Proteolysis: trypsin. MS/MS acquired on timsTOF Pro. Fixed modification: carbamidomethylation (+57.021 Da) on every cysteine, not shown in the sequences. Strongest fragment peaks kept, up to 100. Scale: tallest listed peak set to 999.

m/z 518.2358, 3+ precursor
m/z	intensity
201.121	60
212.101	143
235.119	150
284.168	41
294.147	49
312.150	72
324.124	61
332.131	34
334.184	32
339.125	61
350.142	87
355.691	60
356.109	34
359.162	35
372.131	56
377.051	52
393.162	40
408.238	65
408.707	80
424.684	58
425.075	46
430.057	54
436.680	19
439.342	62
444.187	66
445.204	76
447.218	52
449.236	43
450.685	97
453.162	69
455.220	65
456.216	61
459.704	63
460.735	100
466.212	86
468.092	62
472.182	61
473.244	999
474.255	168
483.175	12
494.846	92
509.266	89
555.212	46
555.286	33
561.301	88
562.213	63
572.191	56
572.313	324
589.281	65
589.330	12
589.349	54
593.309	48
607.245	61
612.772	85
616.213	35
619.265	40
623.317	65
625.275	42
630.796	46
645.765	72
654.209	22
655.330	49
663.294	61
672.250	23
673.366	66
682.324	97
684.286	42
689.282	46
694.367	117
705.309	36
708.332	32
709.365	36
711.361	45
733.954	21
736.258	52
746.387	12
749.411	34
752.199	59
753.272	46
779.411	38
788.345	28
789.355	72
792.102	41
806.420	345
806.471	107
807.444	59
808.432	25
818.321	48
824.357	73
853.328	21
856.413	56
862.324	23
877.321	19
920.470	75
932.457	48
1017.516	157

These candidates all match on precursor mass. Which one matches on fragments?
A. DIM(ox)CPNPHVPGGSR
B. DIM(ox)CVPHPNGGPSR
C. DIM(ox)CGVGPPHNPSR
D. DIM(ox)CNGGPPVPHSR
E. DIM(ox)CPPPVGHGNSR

A, namely DIM(ox)CPNPHVPGGSR.

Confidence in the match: confident
Annotation: 201.121: a2, 212.101: int. PGG, 334.184: int. PHV, 359.162: y4-NH3, 372.131: int. CPN, 456.216: y5-NH3, 460.735: y9++, 472.182: b4-CH4SO, 473.244: y5, 509.266: y10++, 555.286: y6-NH3, 572.313: y6, 589.281: y11++, 709.365: y7, 806.420: y8, 920.470: y9, 1017.516: y10